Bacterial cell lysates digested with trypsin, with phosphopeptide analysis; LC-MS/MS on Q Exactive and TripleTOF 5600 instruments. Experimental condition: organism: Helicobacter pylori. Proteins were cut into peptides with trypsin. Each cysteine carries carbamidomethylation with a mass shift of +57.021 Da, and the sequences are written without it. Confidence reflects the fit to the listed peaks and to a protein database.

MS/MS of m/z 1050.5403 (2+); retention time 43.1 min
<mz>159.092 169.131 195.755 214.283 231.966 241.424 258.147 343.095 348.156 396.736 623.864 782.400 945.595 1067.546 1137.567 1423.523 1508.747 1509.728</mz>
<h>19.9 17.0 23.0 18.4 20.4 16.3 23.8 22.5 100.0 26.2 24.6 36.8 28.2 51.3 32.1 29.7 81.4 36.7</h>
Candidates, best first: {"TTYLLLEEAGINLETYEK": 0.60}
Measured neutral mass: 2099.066 Da
Fragment matches: 258.15 y2-H2O, 348.16 b3-H2O, 782.40 y6, 1137.57 y10, 1508.75 y13